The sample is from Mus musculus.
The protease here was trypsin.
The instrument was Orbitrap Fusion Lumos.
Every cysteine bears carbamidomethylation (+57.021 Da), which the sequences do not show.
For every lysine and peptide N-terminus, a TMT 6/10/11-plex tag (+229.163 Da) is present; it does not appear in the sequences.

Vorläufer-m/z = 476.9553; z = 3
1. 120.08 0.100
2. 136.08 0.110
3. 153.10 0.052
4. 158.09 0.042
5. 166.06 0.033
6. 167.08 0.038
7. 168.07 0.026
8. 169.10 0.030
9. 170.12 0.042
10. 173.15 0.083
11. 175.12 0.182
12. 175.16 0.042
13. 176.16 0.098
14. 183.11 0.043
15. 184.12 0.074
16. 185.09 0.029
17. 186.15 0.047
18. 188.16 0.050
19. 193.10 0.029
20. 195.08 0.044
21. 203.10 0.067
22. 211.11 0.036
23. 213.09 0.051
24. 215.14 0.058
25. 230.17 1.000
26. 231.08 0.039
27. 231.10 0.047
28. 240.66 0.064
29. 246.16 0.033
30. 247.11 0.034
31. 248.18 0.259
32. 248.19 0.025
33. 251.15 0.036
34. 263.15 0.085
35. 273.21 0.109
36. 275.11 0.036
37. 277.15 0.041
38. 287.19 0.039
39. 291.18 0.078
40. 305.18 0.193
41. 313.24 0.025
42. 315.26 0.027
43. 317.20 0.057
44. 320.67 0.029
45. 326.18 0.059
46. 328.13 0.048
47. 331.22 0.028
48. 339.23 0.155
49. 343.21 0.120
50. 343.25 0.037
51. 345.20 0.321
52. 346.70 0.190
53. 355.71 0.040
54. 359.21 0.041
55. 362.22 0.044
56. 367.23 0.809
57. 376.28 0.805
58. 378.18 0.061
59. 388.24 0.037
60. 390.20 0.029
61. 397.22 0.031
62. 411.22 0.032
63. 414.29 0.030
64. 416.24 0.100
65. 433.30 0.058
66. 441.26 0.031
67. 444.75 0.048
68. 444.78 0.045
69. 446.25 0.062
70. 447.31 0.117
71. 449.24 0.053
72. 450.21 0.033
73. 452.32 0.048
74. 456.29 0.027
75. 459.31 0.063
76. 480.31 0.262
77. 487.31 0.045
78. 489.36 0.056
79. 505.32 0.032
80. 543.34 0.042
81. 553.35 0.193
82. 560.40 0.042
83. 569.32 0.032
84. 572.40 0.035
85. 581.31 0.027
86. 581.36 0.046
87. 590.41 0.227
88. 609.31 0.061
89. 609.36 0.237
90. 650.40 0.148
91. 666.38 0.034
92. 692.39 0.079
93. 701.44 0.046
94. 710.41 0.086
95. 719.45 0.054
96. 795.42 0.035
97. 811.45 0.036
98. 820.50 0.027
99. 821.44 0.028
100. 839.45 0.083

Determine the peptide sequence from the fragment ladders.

Given a precursor m/z of 476.9553 and a charge of 3+, the neutral mass equals 1427.844 Da.

Beginning at water plus a proton (19.018), read the y ions from the C-terminus:
y1 376.28: +357.26 = K(+229.16)
y3 590.41: +214.13 = possibly L/I + T (order not shown)
y4 719.45: +129.04 = E
y5 820.50: +101.05 = T
Spacing between the final y ion and MH+: 608.35 = an open gap

b series, read from the N-terminus, starting from a proton (1.007):
b1 367.23: +366.22 = H with the terminal +229.16
b2 480.31: +113.08 = L/I
b3 609.36: +129.05 = E
b4 710.41: +101.05 = T
b5 839.45: +129.04 = E
Step from the final b ion to the whole peptide (MH+ - H2O): 571.39 = an open gap

These singly charged ions give only part of the sequence: HLETE<gap 214.13>K. Mass does not tell L from I, so L stands for either.

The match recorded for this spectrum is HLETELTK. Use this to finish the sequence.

- LT: calculated 214.132, observed 214.13
Whole peptide: calculated 1427.839 Da, measured 1427.844.

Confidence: near certain, 99%
Annotation: 184.12 = b1^2+, 203.10 = int. ET-CO, 213.09 = int. ET-H2O, 215.14 = int. LT, 230.17 = whole tag, 231.10 = int. ET, 240.66 = b2^2+, 287.19 = y3-NH3^2+, 305.18 = b3^2+, 339.23 = a1, 346.70 = b4-H2O^2+, 355.71 = b4^2+, 367.23 = b1, 376.28 = y1, 411.22 = b5-H2O^2+, 452.32 = a2, 459.31 = y2-H2O, 480.31 = b2, 572.40 = y3-H2O, 581.36 = a3, 590.41 = y3, 609.36 = b3, 692.39 = b4-H2O, 701.44 = y4-H2O, 710.41 = b4, 719.45 = y4, 811.45 = a5, 820.50 = y5, 821.44 = b5-H2O, 839.45 = b5